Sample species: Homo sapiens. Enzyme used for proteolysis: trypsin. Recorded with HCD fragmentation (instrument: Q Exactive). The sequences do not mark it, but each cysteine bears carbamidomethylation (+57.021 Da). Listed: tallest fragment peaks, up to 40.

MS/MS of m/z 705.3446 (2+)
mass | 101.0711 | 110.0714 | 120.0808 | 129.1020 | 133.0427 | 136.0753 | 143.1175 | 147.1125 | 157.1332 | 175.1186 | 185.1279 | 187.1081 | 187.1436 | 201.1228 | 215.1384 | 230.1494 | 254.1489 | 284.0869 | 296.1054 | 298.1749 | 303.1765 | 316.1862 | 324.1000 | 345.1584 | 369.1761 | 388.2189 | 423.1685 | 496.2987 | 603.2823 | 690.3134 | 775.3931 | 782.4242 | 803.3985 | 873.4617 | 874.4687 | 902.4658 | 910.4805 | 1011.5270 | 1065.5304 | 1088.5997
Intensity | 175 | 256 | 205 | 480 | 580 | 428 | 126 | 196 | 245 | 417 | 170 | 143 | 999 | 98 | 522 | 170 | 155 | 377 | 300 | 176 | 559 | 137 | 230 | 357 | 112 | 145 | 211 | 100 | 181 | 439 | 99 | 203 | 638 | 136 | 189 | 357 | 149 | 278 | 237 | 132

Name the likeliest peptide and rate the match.
ALCYVISGQDQR
How sure: 0.99
Alternative assignments: -

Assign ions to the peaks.
803.3985 → y7
133.0427 → imm. C(cam)
303.1765 → y2
690.3134 → y6
136.0753 → imm. Y
175.1186 → y1
902.4658 → y8
345.1584 → b3
157.1332 → a2
1065.5304 → y9
423.1685 → internal CYV
603.2823 → y5
101.0711 → imm. Q
185.1279 → b2